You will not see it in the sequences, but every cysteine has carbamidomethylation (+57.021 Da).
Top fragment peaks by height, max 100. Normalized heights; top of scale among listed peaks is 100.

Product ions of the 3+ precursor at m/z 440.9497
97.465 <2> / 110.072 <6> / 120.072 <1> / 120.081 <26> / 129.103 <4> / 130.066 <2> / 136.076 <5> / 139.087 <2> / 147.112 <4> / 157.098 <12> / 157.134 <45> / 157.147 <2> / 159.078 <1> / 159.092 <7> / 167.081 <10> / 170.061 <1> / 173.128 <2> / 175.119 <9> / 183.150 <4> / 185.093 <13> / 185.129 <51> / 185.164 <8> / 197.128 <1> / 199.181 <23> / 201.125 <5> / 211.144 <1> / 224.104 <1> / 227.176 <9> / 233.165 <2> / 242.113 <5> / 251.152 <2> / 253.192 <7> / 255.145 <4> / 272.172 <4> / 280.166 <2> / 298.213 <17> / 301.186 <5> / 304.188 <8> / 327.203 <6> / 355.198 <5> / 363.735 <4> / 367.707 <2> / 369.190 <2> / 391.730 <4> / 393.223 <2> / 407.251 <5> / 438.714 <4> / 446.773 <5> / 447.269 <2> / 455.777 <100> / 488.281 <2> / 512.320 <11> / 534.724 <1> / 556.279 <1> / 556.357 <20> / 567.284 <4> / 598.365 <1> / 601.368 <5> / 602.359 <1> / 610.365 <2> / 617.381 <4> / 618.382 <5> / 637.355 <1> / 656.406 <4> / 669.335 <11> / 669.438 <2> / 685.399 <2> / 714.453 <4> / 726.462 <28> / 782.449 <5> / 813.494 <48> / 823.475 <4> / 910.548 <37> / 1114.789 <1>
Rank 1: LALLPSGIVRPGK [0.99]
Mods: none
Formula: C61H109N17O15
Calculated monoisotopic mass: 1319.8289 Da
Error: -1.2 ppm
Cleavages seen: 9 of 12
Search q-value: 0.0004
Measured neutral mass: 1319.827 Da
Order not shown by the fragments: L1-A2, V9-R10, P11-G12
Ions assigned: 129.103 y1-H2O; 147.112 y1; 157.098 int(PS-CO); 157.134 a2; 167.081 int(PS-H2O); 183.150 int(LP-CO); 185.093 int(PS); 185.129 b2; 199.181 int(LL-CO); 211.144 int(LP); 224.104 int(PSG-H2O); 227.176 int(LL); 242.113 int(PSG); 298.213 b3; 301.186 y3; 355.198 int(LPSG); 363.735 y7^2+; 407.251 y8^2+; 446.773 y9-H2O^2+; 447.269 y9-NH3^2+; 455.777 y9^2+; 512.320 y10^2+; 556.357 y5; 610.365 int(PSGIVR); 669.438 y6; 726.462 y7; 813.494 y8; 910.548 y9

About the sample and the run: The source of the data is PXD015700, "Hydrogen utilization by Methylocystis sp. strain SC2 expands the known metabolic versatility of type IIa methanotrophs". The specimen is from Methylocystis hydrogenophila. Recorded for this sample: strain: SC2; material: cells. The peptides result from digestion with trypsin. The experiment used Q Exactive as its mass spectrometer.